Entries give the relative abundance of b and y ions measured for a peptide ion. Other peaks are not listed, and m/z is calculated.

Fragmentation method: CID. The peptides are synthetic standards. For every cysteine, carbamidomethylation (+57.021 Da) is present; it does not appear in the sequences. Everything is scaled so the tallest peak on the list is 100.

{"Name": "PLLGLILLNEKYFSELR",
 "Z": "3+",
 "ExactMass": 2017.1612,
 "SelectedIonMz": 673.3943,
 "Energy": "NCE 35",
 "peak_list": [[211.144, 6, "b2"], [288.203, 5, "y2"], [324.228, 3, "b3"], [381.250, 2, "b4"], [417.246, 1, "y3"], [471.756, 2, "y7++"], [494.334, 5, "b5"], [504.278, 3, "y4"], [536.277, 1, "y8++"], [593.299, 5, "y9++"], [602.887, 1, "b11++"], [607.418, 6, "b6"], [649.841, 9, "y10++"], [651.346, 9, "y5"], [706.383, 11, "y11++"], [720.502, 4, "b7"], [757.953, 1, "b13++"], [762.925, 22, "y12++"], [814.409, 7, "y6"], [819.467, 8, "y13++"], [833.586, 4, "b8"], [847.977, 47, "y14++"], [865.990, 2, "b15++"], [904.519, 100, "y15++"], [942.504, 2, "y7"], [961.062, 15, "y16++"], [1185.590, 1, "y9"]]}

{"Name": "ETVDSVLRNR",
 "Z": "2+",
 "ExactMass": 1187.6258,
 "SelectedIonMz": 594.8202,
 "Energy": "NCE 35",
 "peak_list": [[175.119, 1, "y1"], [289.162, 4, "y2"], [372.727, 100, "y6++"], [430.241, 4, "y7++"], [445.263, 1, "y3"], [479.775, 3, "y8++"], [530.299, 24, "y9++"], [558.347, 3, "y4"], [744.448, 3, "y6"], [900.479, 3, "b8"], [1014.521, 5, "b9"]]}

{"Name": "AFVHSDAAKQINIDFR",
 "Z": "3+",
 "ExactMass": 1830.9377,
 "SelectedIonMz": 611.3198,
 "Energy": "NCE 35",
 "peak_list": [[219.113, 4, "b2"], [228.124, 2, "b4++"], [318.181, 2, "b3"], [322.187, 62, "y2"], [389.216, 2, "y6++"], [437.214, 7, "y3"], [453.246, 3, "y7++"], [455.240, 10, "b4"], [464.238, 2, "b9++"], [517.293, 4, "y8++"], [528.267, 7, "b10++"], [542.272, 4, "b5"], [550.298, 7, "y4"], [552.812, 2, "y9++"], [584.809, 11, "b11++"], [588.330, 9, "y10++"], [641.831, 7, "b12++"], [645.844, 4, "y11++"], [657.299, 5, "b6"], [664.341, 19, "y5"], [689.360, 38, "y12++"], [698.373, 7, "b13++"], [728.336, 4, "b7"], [755.886, 100, "b14++"], [757.889, 41, "y13++"], [777.425, 16, "y6"], [799.373, 14, "b8"], [807.423, 21, "y14++"], [829.420, 2, "b15++"], [905.484, 8, "y7"], [927.468, 12, "b9"], [1055.527, 1, "b10"], [1168.611, 2, "b11"]]}

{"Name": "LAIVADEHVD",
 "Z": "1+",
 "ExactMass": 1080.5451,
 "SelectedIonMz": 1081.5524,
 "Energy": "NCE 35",
 "peak_list": [[370.172, 5, "y3"], [499.215, 5, "y4"], [583.345, 3, "b6"], [614.242, 5, "y5"], [685.279, 6, "y6"], [712.388, 4, "b7"], [784.347, 5, "y7"], [849.446, 57, "b8"], [897.431, 6, "y8"], [948.515, 100, "b9"], [968.468, 1, "y9"]]}

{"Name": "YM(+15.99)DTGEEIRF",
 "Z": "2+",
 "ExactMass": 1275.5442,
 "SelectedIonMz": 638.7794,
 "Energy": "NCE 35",
 "peak_list": [[311.106, 26, "b2"], [322.187, 27, "y2"], [426.133, 16, "b3"], [435.271, 21, "y3"], [483.730, 2, "y8++"], [527.181, 12, "b4"], [556.240, 46, "b9++"], [557.248, 28, "y9++"], [564.314, 22, "y4"], [584.202, 3, "b5"], [693.357, 9, "y5"], [713.245, 8, "b6"], [750.378, 35, "y6"], [842.287, 7, "b7"], [851.426, 26, "y7"], [955.371, 10, "b8"], [966.453, 100, "y8"], [1111.472, 1, "b9"], [1113.488, 4, "y9"]]}

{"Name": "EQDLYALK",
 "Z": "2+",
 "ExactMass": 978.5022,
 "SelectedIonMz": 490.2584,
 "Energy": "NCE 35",
 "peak_list": [[147.113, 7, "y1"], [258.108, 3, "b2"], [260.197, 22, "y2"], [331.234, 100, "y3"], [494.297, 20, "y4"], [607.381, 8, "y5"], [722.408, 29, "y6"], [833.404, 2, "b7"]]}

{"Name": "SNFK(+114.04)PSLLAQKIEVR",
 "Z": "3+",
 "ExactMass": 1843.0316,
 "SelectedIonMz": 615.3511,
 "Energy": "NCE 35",
 "peak_list": [[202.082, 4, "b2"], [274.187, 6, "y2"], [322.708, 2, "y5++"], [344.674, 1, "b5++"], [349.151, 4, "b3"], [386.737, 2, "y6++"], [388.190, 3, "b6++"], [403.230, 4, "y3"], [422.256, 3, "y7++"], [444.732, 4, "b7++"], [478.798, 4, "y8++"], [501.274, 7, "b8++"], [516.314, 15, "y4"], [535.340, 5, "y9++"], [536.793, 4, "b9++"], [578.856, 7, "y10++"], [591.289, 19, "b4"], [600.822, 6, "b10++"], [627.382, 100, "y11++"], [644.409, 9, "y5"], [688.341, 2, "b5"], [721.412, 2, "b12++"], [748.451, 31, "y12++"], [772.468, 7, "y6"], [775.373, 2, "b6"], [785.933, 2, "b13++"], [821.986, 29, "y13++"], [835.467, 3, "b14++"], [843.505, 8, "y7"], [879.007, 1, "y14++"], [888.457, 5, "b7"], [956.589, 3, "y8"], [1001.541, 2, "b8"], [1253.758, 2, "y11"]]}

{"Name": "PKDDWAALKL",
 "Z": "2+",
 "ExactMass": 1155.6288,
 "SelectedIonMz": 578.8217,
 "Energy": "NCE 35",
 "peak_list": [[226.155, 11, "b2"], [260.197, 19, "y2"], [341.182, 7, "b3"], [373.281, 7, "y3"], [392.685, 1, "b7++"], [444.318, 9, "y4"], [449.227, 2, "b8++"], [456.209, 28, "b4"], [513.274, 30, "b9++"], [515.355, 9, "y5"], [530.295, 16, "y9++"], [642.288, 9, "b5"], [701.434, 28, "y6"], [713.325, 14, "b6"], [784.362, 23, "b7"], [816.461, 9, "y7"], [897.446, 100, "b8"], [931.488, 40, "y8"], [1025.542, 3, "b9"], [1059.583, 4, "y9"]]}